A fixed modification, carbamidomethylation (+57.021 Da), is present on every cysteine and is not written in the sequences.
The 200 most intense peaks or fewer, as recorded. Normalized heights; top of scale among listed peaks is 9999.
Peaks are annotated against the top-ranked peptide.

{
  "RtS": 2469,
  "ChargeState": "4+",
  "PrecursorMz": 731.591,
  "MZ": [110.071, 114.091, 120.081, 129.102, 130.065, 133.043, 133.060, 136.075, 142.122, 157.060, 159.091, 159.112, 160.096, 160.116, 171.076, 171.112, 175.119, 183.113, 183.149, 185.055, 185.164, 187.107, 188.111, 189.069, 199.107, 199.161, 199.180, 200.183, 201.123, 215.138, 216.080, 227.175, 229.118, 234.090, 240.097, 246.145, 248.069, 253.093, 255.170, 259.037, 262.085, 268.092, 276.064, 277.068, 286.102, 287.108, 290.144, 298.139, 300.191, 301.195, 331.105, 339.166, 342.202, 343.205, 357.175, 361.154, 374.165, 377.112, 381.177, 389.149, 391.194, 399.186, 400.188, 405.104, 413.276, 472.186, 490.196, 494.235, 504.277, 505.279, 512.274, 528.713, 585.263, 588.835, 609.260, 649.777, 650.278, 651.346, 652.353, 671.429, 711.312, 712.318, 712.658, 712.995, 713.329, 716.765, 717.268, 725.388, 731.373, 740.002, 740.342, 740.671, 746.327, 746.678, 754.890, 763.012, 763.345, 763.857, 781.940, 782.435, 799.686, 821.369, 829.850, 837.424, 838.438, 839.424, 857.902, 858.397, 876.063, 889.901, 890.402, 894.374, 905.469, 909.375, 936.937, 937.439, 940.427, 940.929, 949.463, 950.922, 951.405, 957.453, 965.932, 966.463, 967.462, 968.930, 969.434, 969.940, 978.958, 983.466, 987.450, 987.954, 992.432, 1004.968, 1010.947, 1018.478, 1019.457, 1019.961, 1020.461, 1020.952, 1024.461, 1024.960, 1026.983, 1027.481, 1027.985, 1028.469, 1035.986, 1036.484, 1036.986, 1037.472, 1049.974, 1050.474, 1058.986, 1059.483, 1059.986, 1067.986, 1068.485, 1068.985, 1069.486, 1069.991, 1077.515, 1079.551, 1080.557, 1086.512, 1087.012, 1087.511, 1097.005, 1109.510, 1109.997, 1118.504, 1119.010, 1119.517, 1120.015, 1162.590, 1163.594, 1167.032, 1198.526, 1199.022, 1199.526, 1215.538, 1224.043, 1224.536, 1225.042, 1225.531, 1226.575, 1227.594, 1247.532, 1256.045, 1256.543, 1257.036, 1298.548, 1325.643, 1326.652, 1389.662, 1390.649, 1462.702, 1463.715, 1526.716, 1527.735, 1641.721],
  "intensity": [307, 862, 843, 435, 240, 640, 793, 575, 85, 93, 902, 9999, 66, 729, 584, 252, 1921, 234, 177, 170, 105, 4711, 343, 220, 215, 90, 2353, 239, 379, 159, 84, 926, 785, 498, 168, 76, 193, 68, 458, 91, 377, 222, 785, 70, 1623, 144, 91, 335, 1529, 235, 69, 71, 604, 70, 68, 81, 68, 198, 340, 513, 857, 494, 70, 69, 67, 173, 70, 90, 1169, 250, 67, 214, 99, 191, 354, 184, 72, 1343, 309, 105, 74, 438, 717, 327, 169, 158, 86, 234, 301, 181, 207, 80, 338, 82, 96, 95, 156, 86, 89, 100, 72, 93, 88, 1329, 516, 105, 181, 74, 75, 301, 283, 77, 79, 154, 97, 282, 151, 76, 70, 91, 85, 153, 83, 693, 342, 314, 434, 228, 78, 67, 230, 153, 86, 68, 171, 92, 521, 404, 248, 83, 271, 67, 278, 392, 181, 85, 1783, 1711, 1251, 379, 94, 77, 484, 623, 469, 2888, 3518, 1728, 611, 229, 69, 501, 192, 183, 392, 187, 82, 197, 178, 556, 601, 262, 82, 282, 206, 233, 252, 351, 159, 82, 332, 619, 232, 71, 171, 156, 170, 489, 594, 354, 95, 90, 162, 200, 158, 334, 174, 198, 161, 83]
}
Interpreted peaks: 175.12 y1 +R, 290.14 y2 +D, 391.19 y3 +T, 504.28 y4 +L, 651.35 y5 +F, 837.42 y6 +W, 966.46 y7 +E, 1079.55 y8 +L, 1226.58 y9 +M[+15.9949], 1389.66 y10 +Y, 1526.72 y11 +H, 763.86 y11^2, 1641.72 y12 +D, 821.37 y12^2, 889.90 y13^2 +H, 940.43 y14^2 +T, 968.93 y15^2 +G, 1019.46 y16^2 +T, 1067.99 y17^2 +P, 712.32 y17^3, 1118.50 y18^2 +T, 1198.53 y19^2 +C, 1256.05 y20^2 +D, 187.11 b2 +SV, 300.19 b3 +I, 413.28 b4 +L, 374.17 y3-NH3, 1162.59 y9-CH4SO, 1325.64 y10-CH4SO, 1462.70 y11-CH4SO, 857.90 y13-CH4SO^2, 936.94 y15-CH4SO^2, 1010.95 y16-NH3^2, 1035.99 y17-CH4SO^2, 1058.99 y17-H2O^2, 1086.51 y18-CH4SO^2, 1109.51 y18-H2O^2, 1110.00 y18-NH3^2, 1224.04 y20-CH4SO^2, 1247.53 y20-NH3^2, 159.11 a2, 171.11 int. TP-CO, 199.11 int. TP, 199.18 int. IL-CO, 201.12 int. LD-CO, 215.14 int. LT, 227.18 int. IL, 229.12 int. LD, 234.09 int. CT-CO, 248.07 int. DC-CO, 253.09 int. HD, 262.09 int. CT, 276.06 int. DC, 342.20 int. ILD, 357.18 int. TPTG, 377.11 int. DCT, 389.15 int. LDC, 490.20 int. LDCT, 494.24 int. PTGTH, 609.26 int. PTGTHD, 110.07 imm H, 120.08 imm F, 133.04 imm C(cam), 136.08 imm Y, 159.09 imm W, 160.10 imm W isotope, 160.12 a2 isotope, 188.11 b2 isotope, 200.18 int. IL-CO isotope, 277.07 int. DC isotope, 301.20 b3 isotope, 343.21 int. ILD isotope, 505.28 y4 isotope, 652.35 y5 isotope, 712.66 y17^3 isotope, 713.00 y17^3 2nd isotope, 713.33 y17^3 3rd isotope, 858.40 y13-CH4SO^2 isotope, 890.40 y13^2 isotope, 940.93 y14^2 isotope, 967.46 y7 isotope, 969.43 y15^2 isotope, 969.94 y15^2 2nd isotope, 1019.96 y16^2 isotope, 1020.46 y16^2 2nd isotope, 1036.48 y17-CH4SO^2 isotope, 1036.99 y17-CH4SO^2 2nd isotope, 1059.48 y17-H2O^2 isotope, 1059.99 y17-H2O^2 2nd isotope, 1068.49 y17^2 isotope, 1068.99 y17^2 2nd isotope, 1069.49 y17^2 3rd isotope, 1080.56 y8 isotope, 1087.01 y18-CH4SO^2 isotope, 1087.51 y18-CH4SO^2 2nd isotope, 1119.01 y18^2 isotope, 1119.52 y18^2 2nd isotope, 1120.02 y18^2 3rd isotope, 1163.59 y9-CH4SO isotope, 1199.02 y19^2 isotope, 1199.53 y19^2 2nd isotope, 1224.54 y20-CH4SO^2 isotope, 1225.04 y20-CH4SO^2 2nd isotope, 1256.54 y20^2 isotope, 1257.04 y20^2 2nd isotope, 1463.72 y11-CH4SO isotope
Suggested sequence: SVILDCTPTGTHDHYM[+15.9949]LEWFLTDR
ID confidence: 99%
Modified residues: oxidation on M16
Theoretical neutral mass: 2922.3317 Da
Backbone bonds with an ion: 22 of 23
Observed mass: 2922.335 Da

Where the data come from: Derived from Homo sapiens. The fragmentation method was HCD.